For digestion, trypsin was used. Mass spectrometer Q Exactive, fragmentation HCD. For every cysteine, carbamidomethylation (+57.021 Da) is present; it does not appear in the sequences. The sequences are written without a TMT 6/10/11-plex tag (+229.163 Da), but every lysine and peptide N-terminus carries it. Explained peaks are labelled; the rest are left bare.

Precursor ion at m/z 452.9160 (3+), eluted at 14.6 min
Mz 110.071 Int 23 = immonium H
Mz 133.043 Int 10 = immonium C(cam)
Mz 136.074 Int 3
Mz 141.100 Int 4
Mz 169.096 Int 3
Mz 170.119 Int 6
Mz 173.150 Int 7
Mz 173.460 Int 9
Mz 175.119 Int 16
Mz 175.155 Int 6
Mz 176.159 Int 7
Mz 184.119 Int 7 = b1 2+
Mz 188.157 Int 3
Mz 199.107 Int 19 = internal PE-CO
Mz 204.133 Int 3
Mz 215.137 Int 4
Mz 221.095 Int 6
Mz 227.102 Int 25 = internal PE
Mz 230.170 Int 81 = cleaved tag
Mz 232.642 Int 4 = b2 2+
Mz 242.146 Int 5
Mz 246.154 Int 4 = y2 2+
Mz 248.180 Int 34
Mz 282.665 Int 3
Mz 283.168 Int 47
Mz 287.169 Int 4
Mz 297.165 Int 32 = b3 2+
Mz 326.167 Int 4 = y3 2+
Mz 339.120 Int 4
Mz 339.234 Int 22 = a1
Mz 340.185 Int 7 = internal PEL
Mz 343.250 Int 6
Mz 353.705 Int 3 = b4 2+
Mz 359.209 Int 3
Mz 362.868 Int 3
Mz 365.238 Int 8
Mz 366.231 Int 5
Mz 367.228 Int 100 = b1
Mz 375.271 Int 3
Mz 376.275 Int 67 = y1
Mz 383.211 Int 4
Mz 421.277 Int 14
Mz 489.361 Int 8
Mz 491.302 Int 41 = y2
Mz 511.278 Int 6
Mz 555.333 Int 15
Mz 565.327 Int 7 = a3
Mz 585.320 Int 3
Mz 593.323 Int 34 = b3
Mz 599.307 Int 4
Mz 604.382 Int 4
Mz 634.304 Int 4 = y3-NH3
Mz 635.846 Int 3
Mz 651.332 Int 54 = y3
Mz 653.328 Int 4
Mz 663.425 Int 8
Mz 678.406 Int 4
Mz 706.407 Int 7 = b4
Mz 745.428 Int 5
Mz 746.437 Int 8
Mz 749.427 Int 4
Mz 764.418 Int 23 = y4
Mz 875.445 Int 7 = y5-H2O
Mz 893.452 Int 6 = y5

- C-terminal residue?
  That is lysine (K).

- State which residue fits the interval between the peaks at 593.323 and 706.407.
  For a gap of 113.084, the match is leucine or isoleucine (L/I), with residue mass 113.084.

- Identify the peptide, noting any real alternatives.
  HPELCDK
Reliability: almost certain
Alternative assignments: none